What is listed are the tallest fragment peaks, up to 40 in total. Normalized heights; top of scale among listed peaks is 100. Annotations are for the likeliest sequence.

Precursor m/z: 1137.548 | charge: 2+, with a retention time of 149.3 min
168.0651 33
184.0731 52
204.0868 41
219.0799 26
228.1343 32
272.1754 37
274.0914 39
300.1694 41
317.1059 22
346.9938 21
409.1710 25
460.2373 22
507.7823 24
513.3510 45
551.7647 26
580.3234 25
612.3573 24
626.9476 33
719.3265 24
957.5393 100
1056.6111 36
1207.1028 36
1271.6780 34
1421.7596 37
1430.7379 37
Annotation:
| m/z | ion |
|---|---|
| 513.35 | y_4 |
| 957.54 | y_8 |
| 1056.61 | y_9 |
| 1430.74 | y_12 |
| 219.08 | b_2 |
Peptide call: MSISDFYC[Carbamidomethyl]DVVSELDRLPK
Est. probability: 90%
Mods: carbamidomethylation on C8 | Residues the ladder does not order: M1-S2, I3-Y7, C8-V10, S12-D15, R16-K19

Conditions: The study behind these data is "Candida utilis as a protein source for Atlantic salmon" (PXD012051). The biological material was derived from Salmo salar. The sample: material: blood plasma. Proteolytic enzyme: trypsin. Source instrument: Q Exactive.